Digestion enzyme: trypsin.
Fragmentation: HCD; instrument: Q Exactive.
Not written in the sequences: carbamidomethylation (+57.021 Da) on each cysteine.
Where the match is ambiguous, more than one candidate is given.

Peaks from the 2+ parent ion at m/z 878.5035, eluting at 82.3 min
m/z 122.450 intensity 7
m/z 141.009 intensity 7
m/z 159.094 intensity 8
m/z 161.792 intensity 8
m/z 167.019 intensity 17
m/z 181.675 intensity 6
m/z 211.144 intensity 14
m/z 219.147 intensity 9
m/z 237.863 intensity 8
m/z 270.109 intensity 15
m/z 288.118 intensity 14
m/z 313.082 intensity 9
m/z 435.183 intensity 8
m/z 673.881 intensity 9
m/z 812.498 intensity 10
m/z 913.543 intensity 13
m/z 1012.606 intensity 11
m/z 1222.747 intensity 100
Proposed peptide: ESAFVPIVTPSLVQLR (prob. 90%)
PTMs: none | Formula: C81H134N20O23 | Calculated monoisotopic mass: 1754.9931 Da | Precursor mass error: -0.4 ppm | Explained intensity: 68% | Bonds covered: 6 of 15 | Measured neutral mass: 1754.992 Da
Fragment annotation: y7 (812.50) | y8 (913.54) | y9 (1012.61) | y11 (1222.75) | b3 (288.12) | b4 (435.18) | b3-H2O (270.11) | PI internal (211.14)